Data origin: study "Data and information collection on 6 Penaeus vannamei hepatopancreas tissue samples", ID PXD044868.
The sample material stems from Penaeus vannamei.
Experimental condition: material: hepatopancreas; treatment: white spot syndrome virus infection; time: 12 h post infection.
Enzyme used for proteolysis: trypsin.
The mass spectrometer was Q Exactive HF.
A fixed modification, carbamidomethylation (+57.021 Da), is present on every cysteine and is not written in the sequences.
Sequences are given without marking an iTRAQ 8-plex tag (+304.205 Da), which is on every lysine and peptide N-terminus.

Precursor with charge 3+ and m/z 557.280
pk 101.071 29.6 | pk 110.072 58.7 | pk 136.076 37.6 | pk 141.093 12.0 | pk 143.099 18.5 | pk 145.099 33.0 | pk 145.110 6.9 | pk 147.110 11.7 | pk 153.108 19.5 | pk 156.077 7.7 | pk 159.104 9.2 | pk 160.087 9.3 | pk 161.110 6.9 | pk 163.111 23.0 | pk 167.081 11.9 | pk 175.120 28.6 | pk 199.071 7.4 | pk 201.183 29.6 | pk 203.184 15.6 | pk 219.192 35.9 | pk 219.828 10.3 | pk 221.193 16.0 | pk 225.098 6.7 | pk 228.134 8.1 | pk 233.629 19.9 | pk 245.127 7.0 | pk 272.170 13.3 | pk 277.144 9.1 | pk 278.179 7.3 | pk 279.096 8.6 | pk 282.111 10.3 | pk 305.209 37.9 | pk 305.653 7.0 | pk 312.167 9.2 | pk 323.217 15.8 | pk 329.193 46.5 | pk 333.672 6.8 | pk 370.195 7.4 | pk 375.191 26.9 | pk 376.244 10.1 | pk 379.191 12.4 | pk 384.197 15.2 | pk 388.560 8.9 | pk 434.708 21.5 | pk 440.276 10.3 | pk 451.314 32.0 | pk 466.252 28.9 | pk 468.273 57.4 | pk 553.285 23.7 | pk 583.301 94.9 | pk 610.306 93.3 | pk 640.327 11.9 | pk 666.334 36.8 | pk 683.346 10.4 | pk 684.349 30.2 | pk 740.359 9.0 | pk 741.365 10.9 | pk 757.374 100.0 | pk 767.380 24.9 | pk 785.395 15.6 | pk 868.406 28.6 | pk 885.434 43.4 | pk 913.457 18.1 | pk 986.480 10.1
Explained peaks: 757.374 = y7 | 583.301 = b2 | 610.306 = y6 | 110.072 = immonium H | 468.273 = b1 | 329.193 = y3 | 885.434 = y8 | 136.076 = immonium Y | 666.334 = b3-H2O | 684.349 = b3 | 101.071 = immonium Q | 466.252 = y4 | 175.120 = y1 | 868.406 = y8-NH3 | 767.380 = b4-H2O | 553.285 = y5 | 434.708 = y8-NH3^2 | 233.629 = y4^2 | 913.457 = b5 | 785.395 = b4 | 272.170 = y2 | 379.191 = y7^2 | 440.276 = a1 | 986.480 = y9 | 312.167 = y3-NH3 | 277.144 = y5^2 | 305.653 = y6^2 | 225.098 = int. SH
Ranking:
* YDTTQFGSHGPR - firm
Mods: only the fixed ones
Chemical formula: C66[13C]7H108N21[15N]O23
Calculated mass: 1668.8163 Da
Share of listed intensity explained: 63%
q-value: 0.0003
Protein: NADH dehydrogenase [ubiquinone] 1 beta subcomplex subunit 3 (C7M84_003115, A0A3R7PP15)
Position in protein: 48-59
Measured neutral mass: 1668.818 Da
Residues the ladder does not order: none